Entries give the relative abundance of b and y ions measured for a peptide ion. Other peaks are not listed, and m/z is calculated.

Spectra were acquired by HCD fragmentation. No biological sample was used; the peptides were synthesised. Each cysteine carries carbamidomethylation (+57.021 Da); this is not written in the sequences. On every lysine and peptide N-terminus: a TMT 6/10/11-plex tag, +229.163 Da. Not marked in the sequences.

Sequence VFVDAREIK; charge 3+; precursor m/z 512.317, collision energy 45
> 329.239 [76] = b1
> 376.276 [69] = y1
> 387.755 [4] = y4^2
> 423.274 [90] = y5^2
> 459.274 [5] = b6^2
> 476.307 [71] = b2
> 480.787 [2] = y6^2
> 489.360 [39] = y2
> 523.795 [2] = b7^2
> 575.375 [23] = b3
> 603.856 [4] = y8^2
> 618.402 [43] = y3
> 690.402 [100] = b4
> 761.440 [7] = b5
> 960.568 [2] = y6

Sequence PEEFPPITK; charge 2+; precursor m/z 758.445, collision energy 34
> 344.234 [1] = y4^2
> 376.276 [30] = y1
> 392.760 [3] = y5^2
> 456.266 [34] = b2
> 477.323 [31] = y2
> 585.308 [80] = b3
> 590.407 [7] = y3
> 687.460 [31] = y4
> 732.377 [51] = b4
> 784.513 [100] = y5
> 829.429 [12] = b5
> 926.482 [2] = b6
> 931.581 [14] = y6
> 1039.566 [6] = b7
> 1060.624 [4] = y7
> 1140.614 [3] = b8
> 1189.667 [2] = y8

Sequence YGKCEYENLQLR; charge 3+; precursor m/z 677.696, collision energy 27
> 175.119 [100] = y1
> 288.203 [13] = y2
> 393.234 [33] = b1
> 404.260 [25] = b3^2
> 416.262 [10] = y3
> 484.275 [12] = b4^2
> 548.797 [97] = b5^2
> 630.328 [40] = b6^2
> 643.389 [38] = y5
> 694.850 [80] = b7^2
> 751.871 [51] = b8^2
> 772.431 [9] = y6
> 808.413 [37] = b9^2
> 819.927 [41] = y11^2
> 872.442 [51] = b10^2
> 928.984 [34] = b11^2
> 935.495 [25] = y7

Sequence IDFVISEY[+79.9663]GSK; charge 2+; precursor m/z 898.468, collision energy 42
> 343.254 [23] = b1
> 376.276 [23] = y1
> 458.281 [100] = b2
> 463.308 [10] = y2
> 520.329 [18] = y3
> 605.350 [52] = b3
> 704.418 [38] = b4
> 763.359 [7] = y4
> 817.502 [15] = b5
> 892.401 [2] = y5
> 904.534 [4] = b6
> 979.434 [13] = y6
> 1033.577 [4] = b7
> 1092.518 [5] = y7
> 1191.586 [2] = y8
> 1338.654 [2] = y9

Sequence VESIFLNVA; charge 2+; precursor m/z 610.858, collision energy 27
> 189.123 [13] = y2
> 303.166 [4] = y3
> 416.250 [1] = y4
> 458.281 [2] = b2
> 545.313 [2] = b3
> 658.397 [52] = b4
> 805.466 [100] = b5
> 918.550 [46] = b6
> 1032.593 [65] = b7

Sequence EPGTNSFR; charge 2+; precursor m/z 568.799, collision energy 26
> 175.119 [29] = y1
> 322.187 [6] = y2
> 359.213 [99] = b1
> 389.696 [4] = y7^2
> 409.219 [18] = y3
> 523.262 [4] = y4
> 614.335 [6] = b4
> 728.378 [9] = b5
> 778.384 [100] = y7
> 815.410 [18] = b6
> 962.478 [20] = b7

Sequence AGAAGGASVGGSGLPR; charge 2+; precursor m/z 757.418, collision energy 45
> 175.119 [66] = y1
> 272.172 [84] = y2
> 301.207 [70] = b1
> 358.229 [100] = b2
> 385.256 [9] = y3
> 415.230 [4] = y9^2
> 429.266 [88] = b3
> 442.277 [20] = y4
> 500.303 [46] = b4
> 529.309 [11] = y5
> 557.324 [43] = b5
> 586.331 [18] = y6
> 614.346 [84] = b6
> 643.352 [20] = y7
> 685.383 [71] = b7
> 742.421 [12] = y8
> 772.415 [80] = b8
> 829.453 [11] = y9
> 871.484 [12] = b9
> 900.490 [5] = y10
> 928.505 [9] = b10
> 957.511 [9] = y11
> 985.526 [9] = b11
> 1014.533 [16] = y12
> 1072.558 [7] = b12
> 1085.570 [14] = y13
> 1129.580 [9] = b13
> 1156.607 [4] = y14
> 1213.628 [12] = y15